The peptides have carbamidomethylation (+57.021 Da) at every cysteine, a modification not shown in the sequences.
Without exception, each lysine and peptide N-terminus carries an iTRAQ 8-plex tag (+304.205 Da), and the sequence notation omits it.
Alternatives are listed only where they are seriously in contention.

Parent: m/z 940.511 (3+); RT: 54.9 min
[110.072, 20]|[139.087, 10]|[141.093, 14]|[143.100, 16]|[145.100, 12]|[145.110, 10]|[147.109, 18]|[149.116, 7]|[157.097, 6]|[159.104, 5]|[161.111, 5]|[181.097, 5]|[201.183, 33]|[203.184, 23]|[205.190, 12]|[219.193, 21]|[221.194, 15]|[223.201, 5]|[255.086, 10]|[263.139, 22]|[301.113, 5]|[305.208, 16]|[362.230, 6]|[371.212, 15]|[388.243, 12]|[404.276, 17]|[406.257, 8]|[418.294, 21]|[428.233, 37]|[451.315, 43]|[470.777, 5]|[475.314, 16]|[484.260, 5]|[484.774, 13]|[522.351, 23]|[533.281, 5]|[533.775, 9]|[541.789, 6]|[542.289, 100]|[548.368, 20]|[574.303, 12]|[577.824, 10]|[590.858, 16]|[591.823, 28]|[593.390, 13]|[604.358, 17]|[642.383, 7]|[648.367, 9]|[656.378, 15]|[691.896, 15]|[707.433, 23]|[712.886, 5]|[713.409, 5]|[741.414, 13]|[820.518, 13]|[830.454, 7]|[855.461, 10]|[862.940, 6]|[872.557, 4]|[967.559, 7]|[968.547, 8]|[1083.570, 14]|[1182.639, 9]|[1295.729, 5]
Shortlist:
  LGEHNIDVLEGNEQFINAAK (near certain, 99%)
Modifications: only the fixed ones; Calculated monoisotopic mass: 2818.5075 Da; Intensity explained: 52%; Cleavages seen: 16 of 19; Species: Sus scrofa
Assignments: 451.315: y1, 522.351: y2, 593.390: y3, 707.433: y4, 820.518: y5, 418.294: b1, 475.314: b2, 604.358: b3, 741.414: b4, 371.212: b4++, 855.461: b5, 428.233: b5++, 968.547: b6, 484.774: b6++, 1083.570: b7, 542.289: b7++, 1182.639: b8, 591.823: b8++, 1295.729: b9, 648.367: b9++, 712.886: b10++, 862.940: b13++, 533.281: b7-H2O++, 533.775: b7-NH3++, 301.113: internal EGN, 110.072: imm. H

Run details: Sample species: Homo sapiens. Proteolytic enzyme: trypsin. Spectra were acquired on Q Exactive.